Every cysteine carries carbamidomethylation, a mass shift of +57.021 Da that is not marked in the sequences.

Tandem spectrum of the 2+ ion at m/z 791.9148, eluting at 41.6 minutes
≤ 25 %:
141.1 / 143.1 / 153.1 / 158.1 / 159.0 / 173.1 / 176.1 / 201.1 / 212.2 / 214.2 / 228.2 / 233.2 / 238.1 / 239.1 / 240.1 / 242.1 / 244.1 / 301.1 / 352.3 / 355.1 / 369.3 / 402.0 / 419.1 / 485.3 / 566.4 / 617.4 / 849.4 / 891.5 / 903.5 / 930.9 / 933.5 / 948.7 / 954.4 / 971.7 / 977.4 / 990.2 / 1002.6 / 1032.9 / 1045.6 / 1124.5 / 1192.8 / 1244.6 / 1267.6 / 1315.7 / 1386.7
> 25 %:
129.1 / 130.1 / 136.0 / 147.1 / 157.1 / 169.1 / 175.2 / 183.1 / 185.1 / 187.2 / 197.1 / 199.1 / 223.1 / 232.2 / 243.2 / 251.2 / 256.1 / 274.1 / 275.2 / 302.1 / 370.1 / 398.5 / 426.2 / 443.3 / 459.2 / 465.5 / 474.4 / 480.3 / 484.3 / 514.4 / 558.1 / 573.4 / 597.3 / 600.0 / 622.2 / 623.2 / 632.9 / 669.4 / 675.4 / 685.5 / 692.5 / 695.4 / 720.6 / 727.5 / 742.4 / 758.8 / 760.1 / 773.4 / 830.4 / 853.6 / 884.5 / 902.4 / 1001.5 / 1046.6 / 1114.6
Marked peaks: 147.1 [y1 +K], 480.3 [y4 +EGF], 617.4 [y5 +H], 902.4 [y8 +GVE], 1001.5 [y9 +V], 1114.6 [y10 +L], 558.1 [y10++], 1315.7 [y12 +SN], 1386.7 [y13 +A], 742.4 [y14++ +P], 197.1 [b2 +VP], 355.1 [b4 +AS], 129.1 [y1-H2O], 169.1 [a2], 903.5 [y8 isotope], 1002.6 [y9 isotope]
Best match: VPASNLVGVEHEGFK 99%
Error: -0.0 ppm
Share of listed intensity explained: 20%
Backbone bonds with an ion: 10 of 14
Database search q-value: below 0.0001
Protein match: Acyl-CoA dehydrogenase fadE12 (MSMEG_0338, A0QPB3)
Species: Mycolicibacterium smegmatis
Order taken from the database: G8-E10, E12-F14

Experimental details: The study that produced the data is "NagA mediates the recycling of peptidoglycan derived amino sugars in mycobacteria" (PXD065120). Sample species: Mycolicibacterium smegmatis. Recorded for this sample: material: whole cells; medium: Middlebrook 7H9; time: mid-exponential phase (OD600 0.8); genotype: nagA deletion mutant. The protease here was trypsin. Instrument | Orbitrap Fusion. Fragments were measured at unit resolution, so match them within 0.5 m/z.